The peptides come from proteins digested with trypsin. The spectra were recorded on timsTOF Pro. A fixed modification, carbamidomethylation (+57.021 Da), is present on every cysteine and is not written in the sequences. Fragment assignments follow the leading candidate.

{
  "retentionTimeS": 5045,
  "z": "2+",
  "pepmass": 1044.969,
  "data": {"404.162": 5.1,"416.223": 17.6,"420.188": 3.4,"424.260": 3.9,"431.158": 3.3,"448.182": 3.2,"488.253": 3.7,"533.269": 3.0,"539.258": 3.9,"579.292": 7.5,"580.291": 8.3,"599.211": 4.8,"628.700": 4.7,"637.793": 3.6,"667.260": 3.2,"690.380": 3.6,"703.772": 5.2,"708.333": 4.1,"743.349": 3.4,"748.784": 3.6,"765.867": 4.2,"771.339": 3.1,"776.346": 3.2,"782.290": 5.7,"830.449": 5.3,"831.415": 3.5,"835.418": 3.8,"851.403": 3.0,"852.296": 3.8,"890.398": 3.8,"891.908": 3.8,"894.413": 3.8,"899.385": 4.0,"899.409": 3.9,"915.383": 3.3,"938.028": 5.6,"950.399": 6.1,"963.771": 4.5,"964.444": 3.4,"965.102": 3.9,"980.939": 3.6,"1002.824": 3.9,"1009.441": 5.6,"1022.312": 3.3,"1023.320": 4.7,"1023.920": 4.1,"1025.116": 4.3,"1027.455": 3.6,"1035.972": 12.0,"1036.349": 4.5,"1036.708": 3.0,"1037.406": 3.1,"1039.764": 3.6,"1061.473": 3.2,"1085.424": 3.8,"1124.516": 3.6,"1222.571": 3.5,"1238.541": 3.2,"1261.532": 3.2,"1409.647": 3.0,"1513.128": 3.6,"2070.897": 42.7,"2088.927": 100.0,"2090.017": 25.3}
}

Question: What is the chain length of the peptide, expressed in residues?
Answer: 17 residues in total.

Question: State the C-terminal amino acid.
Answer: The residue is arginine (R).

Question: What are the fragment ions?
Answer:
416.223,y4
579.292,y5 +Y
708.333,y6 +E
894.413,y7 +W
1009.441,y8 +D
899.409,y15(2+)
980.939,y16(2+) +Y
420.188,b3 +QYQ
890.398,y15-18(2+)
950.399,b8-17
1035.972,precursor-18(2+)
2088.927,precursor

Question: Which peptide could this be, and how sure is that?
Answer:
1. QYQFDGLDIDWEYPGSR: 99%

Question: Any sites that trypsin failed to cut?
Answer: Missed sites: 0.

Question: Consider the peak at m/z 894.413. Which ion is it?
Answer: At m/z 894.413 the ion is y7, which denotes the last 7 residues (WEYPGSR), charge 1+.

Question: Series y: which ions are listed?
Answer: y4, y5, y6, y7, y8, y15 and y16.